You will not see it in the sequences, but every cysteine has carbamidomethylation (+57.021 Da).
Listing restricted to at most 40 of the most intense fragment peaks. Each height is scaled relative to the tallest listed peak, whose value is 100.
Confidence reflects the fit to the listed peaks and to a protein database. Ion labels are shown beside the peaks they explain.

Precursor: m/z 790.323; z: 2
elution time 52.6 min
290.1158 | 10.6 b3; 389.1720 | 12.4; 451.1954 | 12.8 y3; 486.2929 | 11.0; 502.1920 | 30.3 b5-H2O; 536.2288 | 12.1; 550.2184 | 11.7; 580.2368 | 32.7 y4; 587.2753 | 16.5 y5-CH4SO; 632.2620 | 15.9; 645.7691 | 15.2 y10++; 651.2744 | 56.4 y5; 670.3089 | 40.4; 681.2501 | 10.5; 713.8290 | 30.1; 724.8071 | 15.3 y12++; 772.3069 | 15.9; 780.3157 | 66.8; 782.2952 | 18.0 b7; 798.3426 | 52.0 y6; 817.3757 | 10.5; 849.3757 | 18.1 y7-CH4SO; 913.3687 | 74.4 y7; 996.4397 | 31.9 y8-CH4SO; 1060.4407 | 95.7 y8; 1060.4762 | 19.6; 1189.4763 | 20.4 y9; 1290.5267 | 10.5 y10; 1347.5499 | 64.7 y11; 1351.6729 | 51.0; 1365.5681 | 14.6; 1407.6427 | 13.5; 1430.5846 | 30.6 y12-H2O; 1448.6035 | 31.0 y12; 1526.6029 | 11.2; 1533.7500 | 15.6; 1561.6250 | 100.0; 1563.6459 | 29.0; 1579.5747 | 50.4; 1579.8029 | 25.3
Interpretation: MTGTEFDFAEM[Oxidation]ER (0.99)
Molecular formula: C66H98N16O25S2; Calculated mass: 1578.6330 Da; Intensity explained: 53%; Order not shown by the fragments: M11-R13

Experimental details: Proteolysis: trypsin. What were the spectra measured on? timsTOF Pro.